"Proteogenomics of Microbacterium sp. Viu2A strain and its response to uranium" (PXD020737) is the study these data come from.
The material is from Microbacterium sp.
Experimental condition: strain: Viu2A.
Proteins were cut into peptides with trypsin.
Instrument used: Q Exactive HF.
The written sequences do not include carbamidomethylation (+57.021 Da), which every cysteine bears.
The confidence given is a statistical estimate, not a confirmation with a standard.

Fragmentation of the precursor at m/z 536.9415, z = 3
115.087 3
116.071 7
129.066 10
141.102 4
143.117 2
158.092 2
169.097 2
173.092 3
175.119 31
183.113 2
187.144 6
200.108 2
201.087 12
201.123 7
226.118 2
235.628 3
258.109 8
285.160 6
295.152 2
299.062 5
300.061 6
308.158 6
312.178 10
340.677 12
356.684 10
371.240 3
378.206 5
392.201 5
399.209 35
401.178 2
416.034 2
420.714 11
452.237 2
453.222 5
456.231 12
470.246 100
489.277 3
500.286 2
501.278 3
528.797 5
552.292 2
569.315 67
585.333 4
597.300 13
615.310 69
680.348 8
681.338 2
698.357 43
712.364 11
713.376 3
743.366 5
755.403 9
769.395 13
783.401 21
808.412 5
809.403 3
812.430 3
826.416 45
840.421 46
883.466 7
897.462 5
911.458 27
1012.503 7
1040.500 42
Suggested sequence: TLREDPAGAEVASHR
Certainty: confident
Other possibilities: none close
Modifications: none
Chemical formula: C66H109N23O24
Monoisotopic mass: 1607.8016 Da
Mass error: +0.7 ppm
Matched intensity: 92%
Bonds covered: 12 of 14
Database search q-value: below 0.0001
Precursor neutral mass: 1607.803 Da
Peak labels: 175.119 (y1), 312.178 (y2), 399.209 (y3), 200.108 (y3^2+), 470.246 (y4), 235.628 (y4^2+), 569.315 (y5), 285.160 (y5^2+), 698.357 (y6), 769.395 (y7), 826.416 (y8), 897.462 (y9), 371.240 (b3), 500.286 (b4), 615.310 (b5), 308.158 (b5^2+), 712.364 (b6), 356.684 (b6^2+), 783.401 (b7), 392.201 (b7^2+), 840.421 (b8), 420.714 (b8^2+), 911.458 (b9), 456.231 (b9^2+), 1040.500 (b10), 158.092 (y1-17), 295.152 (y2-17), 452.237 (y4-18), 453.222 (y4-17), 552.292 (y5-17), 680.348 (y6-18), 340.677 (y6-18^2+), 808.412 (y8-18), 597.300 (b5-18), 187.144 (a2), 755.403 (a7), 812.430 (a8), 883.466 (a9), 1012.503 (a10), 129.066 (internal AG), 141.102 (internal PA-28), 169.097 (internal PA), 173.092 (internal AE-28), 201.087 (internal AE), 226.118 (internal PAG), 258.109 (internal GAE), 401.178 (internal RED)